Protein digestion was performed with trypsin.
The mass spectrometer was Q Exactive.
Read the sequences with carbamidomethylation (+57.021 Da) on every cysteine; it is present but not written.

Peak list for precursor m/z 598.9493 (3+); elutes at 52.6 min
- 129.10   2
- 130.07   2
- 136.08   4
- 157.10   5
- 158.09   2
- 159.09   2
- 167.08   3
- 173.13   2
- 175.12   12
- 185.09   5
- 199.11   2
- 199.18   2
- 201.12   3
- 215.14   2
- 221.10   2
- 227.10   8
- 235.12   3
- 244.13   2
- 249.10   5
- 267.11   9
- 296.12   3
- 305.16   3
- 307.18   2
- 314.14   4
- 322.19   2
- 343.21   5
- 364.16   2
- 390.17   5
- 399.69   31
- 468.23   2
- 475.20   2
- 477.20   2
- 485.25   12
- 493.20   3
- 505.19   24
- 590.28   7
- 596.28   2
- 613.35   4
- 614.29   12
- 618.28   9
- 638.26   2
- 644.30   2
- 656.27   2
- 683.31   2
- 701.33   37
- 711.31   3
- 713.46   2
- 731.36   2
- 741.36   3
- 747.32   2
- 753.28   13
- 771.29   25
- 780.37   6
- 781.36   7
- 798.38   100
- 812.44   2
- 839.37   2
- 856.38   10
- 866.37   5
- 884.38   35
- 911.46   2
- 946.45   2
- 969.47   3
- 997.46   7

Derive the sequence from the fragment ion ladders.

Precursor m/z 598.9493 at 3+ works out to 1793.826 Da neutral mass.

y ions: C-terminus first, starting mass water plus a proton (19.018):
y1 175.12: +156.10 = R
y2 322.19: +147.07 = F
y3 485.25: +163.06 = Y
y4 614.29: +129.04 = E
y5 701.33: +87.04 = S
y6 798.38: +97.05 = P
y7 911.46: +113.08 = L/I
Delta mass, final y ion to intact peptide (MH+): 883.37 = a gap (residues unknown)

The b series is read from the N-terminus and starts from a proton (1.007):
b2 267.11: +266.10 = a gap that fits E + H (order open)
b3 364.16: +97.05 = P
b4 493.20: +129.04 = E
b5 656.27: +163.07 = Y
b6 771.29: +115.02 = D
b7 884.38: +113.09 = L/I
b8 997.46: +113.08 = L/I

That gives <gap 266.10>PEYDLLPSEYFR; these steps do not settle the rest. Any L could be I.

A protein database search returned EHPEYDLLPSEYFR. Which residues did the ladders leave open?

EH accounts for the 266.10 gap (calc. 266.102).
The peptide's calculated mass is 1793.826 Da.

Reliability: high
Fragment matches: imm. Y (136.08), internal PS-CO (157.10), y1-NH3 (158.09), internal PS-H2O (167.08), y1 (175.12), internal PS (185.09), internal PE-CO (199.11), internal PE (227.10), internal HP (235.12), b2-H2O (249.10), b2 (267.11), internal PSE-H2O (296.12), y2-NH3 (305.16), internal PSE (314.14), y2 (322.19), b3 (364.16), internal PEY (390.17), y6²⁺ (399.69), y3-NH3 (468.23), b4-H2O (475.20), internal PSEY (477.20), y3 (485.25), b4 (493.20), internal PEYD (505.19), y4-H2O (596.28), y4 (614.29), internal PEYDL (618.28), b5-H2O (638.26), b5 (656.27), y5-H2O (683.31), y5 (701.33), internal PEYDLL (731.36), b6-H2O (753.28), b6 (771.29), y6-H2O (780.37), y6 (798.38), a7 (856.38), b7-H2O (866.37), b7 (884.38), y7 (911.46), a8 (969.47), b8 (997.46)